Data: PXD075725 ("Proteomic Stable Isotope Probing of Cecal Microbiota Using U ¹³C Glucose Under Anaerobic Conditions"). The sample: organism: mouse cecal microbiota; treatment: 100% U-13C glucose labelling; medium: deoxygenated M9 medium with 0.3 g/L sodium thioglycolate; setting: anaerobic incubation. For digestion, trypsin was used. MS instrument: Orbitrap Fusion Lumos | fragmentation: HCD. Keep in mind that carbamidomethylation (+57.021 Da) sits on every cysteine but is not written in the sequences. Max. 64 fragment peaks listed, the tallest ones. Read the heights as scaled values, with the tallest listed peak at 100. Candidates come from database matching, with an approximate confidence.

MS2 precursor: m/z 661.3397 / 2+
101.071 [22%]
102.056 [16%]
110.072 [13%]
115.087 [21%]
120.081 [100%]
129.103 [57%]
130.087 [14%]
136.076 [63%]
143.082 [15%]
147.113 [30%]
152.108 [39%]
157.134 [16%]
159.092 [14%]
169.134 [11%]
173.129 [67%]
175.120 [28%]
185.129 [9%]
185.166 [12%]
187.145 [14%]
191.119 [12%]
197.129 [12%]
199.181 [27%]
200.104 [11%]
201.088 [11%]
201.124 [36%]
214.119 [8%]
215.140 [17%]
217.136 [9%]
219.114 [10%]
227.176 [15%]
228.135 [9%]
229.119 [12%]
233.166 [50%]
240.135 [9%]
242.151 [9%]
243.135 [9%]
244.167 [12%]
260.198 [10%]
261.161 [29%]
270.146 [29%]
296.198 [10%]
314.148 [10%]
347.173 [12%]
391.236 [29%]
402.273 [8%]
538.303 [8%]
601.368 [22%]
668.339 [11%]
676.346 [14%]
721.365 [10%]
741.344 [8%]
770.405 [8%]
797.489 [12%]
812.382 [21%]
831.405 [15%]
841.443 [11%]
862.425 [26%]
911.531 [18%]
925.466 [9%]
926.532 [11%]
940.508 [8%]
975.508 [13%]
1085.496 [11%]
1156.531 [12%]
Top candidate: FAQLWQIEMR (99%)
Theoretical neutral mass: 1320.6649 Da | Precursor mass error: -0.0 ppm | Explained intensity: 22% | Backbone bonds with an ion: 5 of 9 | Neutral mass: 1320.665 Da
Matched peaks: 101.071 -> imm(Q) | 102.056 -> imm(E) | 120.081 -> imm(F) | 159.092 -> imm(W) | 175.120 -> y1 | 191.119 -> a2 | 219.114 -> b2 | 347.173 -> b3 | 676.346 -> y5 | 862.425 -> y6 | 975.508 -> y7
Probable second peptide in the scan: SSLLNAQLACIANWHER [z=3] - 741.344 -> y5 | 812.382 -> y6 | 925.466 -> y7 | 1085.496 -> y8 | 1156.531 -> y9